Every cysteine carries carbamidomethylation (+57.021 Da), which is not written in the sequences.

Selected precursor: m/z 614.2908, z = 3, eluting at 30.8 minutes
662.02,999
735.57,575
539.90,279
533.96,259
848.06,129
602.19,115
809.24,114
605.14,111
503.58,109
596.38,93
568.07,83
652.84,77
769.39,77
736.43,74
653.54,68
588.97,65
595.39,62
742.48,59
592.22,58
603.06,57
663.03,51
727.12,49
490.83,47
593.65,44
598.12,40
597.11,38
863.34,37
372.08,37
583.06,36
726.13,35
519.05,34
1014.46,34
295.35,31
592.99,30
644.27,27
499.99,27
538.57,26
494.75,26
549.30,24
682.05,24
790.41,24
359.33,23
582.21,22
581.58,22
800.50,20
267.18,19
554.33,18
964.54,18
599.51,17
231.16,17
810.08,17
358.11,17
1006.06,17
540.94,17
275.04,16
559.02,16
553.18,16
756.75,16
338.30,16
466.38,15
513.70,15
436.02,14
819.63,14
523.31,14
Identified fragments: y3 359.33, y7 769.39, y9++ 503.58, y10++ 568.07, y12++ 662.02, y13++ 735.57, y14++ 809.24, y14+++ 539.90, b3 372.08, b14++ 790.41, b15++ 848.06, y14-H2O+++ or y14-NH3+++ 533.96, b5-H2O or y11-H2O++ 602.19
Possible sequences:
* [Gln->pyro-Glu]-QIFFTSEHVSEGHPDK [0.99]
Modifications: cyclisation to pyroglutamate on the N-terminus
Explained intensity: 62%
Bond coverage: 9 of 15
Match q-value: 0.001
Residues the ladder does not order: Q1-I2, T5-S6, H8-V9, S10-H13

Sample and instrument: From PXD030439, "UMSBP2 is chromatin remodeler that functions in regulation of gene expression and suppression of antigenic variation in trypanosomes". The sample comes from Trypanosoma brucei. Experimental condition: material: cell lysate; treatment: affinity pull-down with TbUMSBP2 bait; extract: high-salt eluate, SDS-PAGE gel band, tryptic digest. Enzyme used for proteolysis: trypsin. The peptide ions were fragmented by CID; the mass spectrometer was LTQ Orbitrap. The fragment scans are low resolution (about ±0.5 m/z).